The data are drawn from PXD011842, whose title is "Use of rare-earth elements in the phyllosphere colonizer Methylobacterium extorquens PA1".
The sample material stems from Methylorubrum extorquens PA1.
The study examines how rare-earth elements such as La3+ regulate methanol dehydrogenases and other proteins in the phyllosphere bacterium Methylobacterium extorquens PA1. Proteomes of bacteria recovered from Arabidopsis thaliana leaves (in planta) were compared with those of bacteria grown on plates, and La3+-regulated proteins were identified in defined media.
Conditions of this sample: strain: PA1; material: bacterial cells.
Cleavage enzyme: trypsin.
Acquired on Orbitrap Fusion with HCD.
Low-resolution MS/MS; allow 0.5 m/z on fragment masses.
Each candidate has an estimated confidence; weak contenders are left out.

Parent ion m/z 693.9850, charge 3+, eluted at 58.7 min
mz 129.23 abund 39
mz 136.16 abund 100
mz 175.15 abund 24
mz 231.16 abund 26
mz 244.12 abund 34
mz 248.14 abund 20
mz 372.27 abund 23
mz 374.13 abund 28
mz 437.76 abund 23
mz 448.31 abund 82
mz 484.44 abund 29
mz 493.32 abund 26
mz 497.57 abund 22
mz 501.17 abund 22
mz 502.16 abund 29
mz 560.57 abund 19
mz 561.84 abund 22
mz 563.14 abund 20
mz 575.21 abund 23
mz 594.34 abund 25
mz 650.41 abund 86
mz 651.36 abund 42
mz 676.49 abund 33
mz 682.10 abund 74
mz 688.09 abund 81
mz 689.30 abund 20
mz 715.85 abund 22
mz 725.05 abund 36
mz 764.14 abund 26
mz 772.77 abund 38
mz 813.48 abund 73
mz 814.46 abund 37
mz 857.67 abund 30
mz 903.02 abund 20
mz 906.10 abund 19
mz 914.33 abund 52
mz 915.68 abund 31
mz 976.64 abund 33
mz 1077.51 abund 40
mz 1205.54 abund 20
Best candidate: QFDQLDKQYTYSDWSR
Est. probability: 0.99
Modifications: none
Error: -0.1 ppm
Explained intensity: 65%
Bond coverage: 11 of 15
From protein: Outer membrane protein assembly factor BamD (bamD, A0A2N9AQJ1)
Residues: 70-85
Species: Methylorubrum extorquens
Neutral mass: 2078.933 Da
Order not fixed by the main ion series: D3-L5, D6-K7, W14-S15
Assigned peaks: 136.16: Y immonium, 175.15: y1, 248.14: a2, 374.13: b3-NH3 or b6(2+), 448.31: y3, 493.32: b8-H2O(2+), 501.17: b4-H2O, 502.16: b8(2+) or b4-NH3, 563.14: y4, 575.21: b9-H2O(2+) or b9-NH3(2+), 594.34: y9-H2O(2+), 650.41: y5, 651.36: y5+i, 688.09: precursor-H2O(3+), 715.85: b11(2+) or y11-H2O(2+), 725.05: y11(2+), 813.48: y6, 814.46: y6+i, 903.02: y14(2+), 914.33: y7, 976.64: y15(2+), 1077.51: y8, 1205.54: y9